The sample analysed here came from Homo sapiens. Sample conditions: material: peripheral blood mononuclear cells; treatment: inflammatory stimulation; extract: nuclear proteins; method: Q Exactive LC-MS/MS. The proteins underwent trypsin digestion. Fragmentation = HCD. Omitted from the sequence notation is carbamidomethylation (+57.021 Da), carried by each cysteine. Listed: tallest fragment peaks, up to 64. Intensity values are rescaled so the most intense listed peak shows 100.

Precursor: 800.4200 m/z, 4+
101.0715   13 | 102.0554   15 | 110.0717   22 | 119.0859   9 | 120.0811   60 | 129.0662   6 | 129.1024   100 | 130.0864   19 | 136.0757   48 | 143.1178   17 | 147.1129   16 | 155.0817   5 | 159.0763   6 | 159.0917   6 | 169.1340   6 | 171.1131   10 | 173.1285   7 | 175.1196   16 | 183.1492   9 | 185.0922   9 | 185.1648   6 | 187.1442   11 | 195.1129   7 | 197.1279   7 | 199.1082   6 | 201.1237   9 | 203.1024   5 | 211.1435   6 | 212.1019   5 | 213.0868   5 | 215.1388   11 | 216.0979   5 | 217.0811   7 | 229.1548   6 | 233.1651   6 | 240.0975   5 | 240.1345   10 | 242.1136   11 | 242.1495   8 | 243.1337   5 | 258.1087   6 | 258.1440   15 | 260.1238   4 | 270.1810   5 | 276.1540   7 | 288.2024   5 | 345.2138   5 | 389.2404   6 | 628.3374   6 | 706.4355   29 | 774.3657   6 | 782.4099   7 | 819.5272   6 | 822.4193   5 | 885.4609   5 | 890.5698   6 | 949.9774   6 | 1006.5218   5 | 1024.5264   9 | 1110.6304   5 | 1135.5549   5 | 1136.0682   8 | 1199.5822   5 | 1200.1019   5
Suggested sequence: KSEIQTLKEEIEQSLTKRDEFEFLEK at M+1
Reliability: 90%
Chemical formula: C141H229N35O49
Calculated mass: 3196.6503 Da
Explained intensity: 40%
Bond coverage: 8 of 25
Protein match: E3 ubiquitin/ISG15 ligase TRIM25 (TRIM25, Q14258)
Residues: 285-310
Organism: Homo sapiens
Order not fixed by the main ion series: K1-K8, Q13-S14, L15-F23
Peak identities:
imm. Q: 101.0715
imm. E: 102.0554
imm. F: 120.0811
y1-H2O+: 129.1024
y1-NH3+: 130.0864
y1+: 147.1129
b2-NH3+: 199.1082
y2-H2O+: 258.1440
y2+: 276.1540
y3+: 389.2404
b14++: 822.4193
y14++: 885.4609
y15++: 949.9774
y16++: 1006.5218
y18++: 1135.5549